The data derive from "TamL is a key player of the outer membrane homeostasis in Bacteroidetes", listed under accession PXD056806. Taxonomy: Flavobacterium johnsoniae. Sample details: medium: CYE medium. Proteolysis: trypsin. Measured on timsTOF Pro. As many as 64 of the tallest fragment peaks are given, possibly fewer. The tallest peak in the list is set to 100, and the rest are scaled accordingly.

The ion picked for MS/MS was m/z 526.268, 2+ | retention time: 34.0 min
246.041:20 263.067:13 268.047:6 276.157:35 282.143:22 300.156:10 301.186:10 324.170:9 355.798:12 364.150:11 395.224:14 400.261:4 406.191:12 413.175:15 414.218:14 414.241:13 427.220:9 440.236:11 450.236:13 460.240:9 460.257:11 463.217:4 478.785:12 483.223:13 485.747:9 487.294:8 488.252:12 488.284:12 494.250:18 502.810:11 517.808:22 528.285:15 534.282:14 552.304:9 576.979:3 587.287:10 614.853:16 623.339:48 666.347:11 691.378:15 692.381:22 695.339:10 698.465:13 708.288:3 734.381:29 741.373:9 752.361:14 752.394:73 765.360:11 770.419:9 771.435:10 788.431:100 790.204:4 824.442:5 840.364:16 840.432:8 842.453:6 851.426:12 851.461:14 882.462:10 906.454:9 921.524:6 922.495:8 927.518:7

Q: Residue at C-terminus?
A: It is lysine (K).

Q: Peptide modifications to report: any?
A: No, none.

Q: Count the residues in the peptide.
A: The peptide is 9 residues long.

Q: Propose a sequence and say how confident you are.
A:
- EAVEAYIEK: 0.99

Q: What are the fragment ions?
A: 276.157 [y2], 282.143 [b3-H2O], 300.156 [b3], 364.150 [EAY internal], 552.304 [y4], 623.339 [y5], 734.381 [y6-H2O], 752.394 [y6], 851.461 [y7], 922.495 [y8]

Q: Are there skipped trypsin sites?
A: Missed sites: 0.

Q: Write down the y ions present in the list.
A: y2, y4, y5, y6, y7 and y8.

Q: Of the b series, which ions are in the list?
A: b3.